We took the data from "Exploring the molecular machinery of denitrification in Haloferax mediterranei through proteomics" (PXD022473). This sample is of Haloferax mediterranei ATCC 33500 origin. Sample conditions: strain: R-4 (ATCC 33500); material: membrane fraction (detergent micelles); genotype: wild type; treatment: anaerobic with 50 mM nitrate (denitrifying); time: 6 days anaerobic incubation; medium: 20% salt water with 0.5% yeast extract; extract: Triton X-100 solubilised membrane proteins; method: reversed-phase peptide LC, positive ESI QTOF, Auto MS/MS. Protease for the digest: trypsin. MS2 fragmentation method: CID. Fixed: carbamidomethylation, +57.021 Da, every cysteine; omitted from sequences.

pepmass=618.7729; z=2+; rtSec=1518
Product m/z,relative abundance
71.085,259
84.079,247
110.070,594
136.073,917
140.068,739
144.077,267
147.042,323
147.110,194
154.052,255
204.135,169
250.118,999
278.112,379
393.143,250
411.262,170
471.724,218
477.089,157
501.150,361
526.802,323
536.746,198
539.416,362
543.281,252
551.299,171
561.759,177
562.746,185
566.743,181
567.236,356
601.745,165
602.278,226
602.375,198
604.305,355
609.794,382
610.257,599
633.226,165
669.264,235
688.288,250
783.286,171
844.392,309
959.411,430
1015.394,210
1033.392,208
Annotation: 147.110: y1 +K | 204.135: y2 +G | 844.392: y8 | 959.411: y9 +D | 561.759: y10++ +Y | 278.112: b2 +NY | 393.143: b3 +D | 1033.392: b9 | 669.264: b6-NH3 | 783.286: b7-H2O | 1015.394: b9-H2O | 250.118: a2 | 610.257: precursor-NH3++ | 84.079: imm. K-NH3 | 110.070: imm. H | 136.073: imm. Y
Proposed sequence: NYDGVHDMTGK
Conf.: 35%
Could also be: none in contention
Precursor neutral mass: 1235.531 Da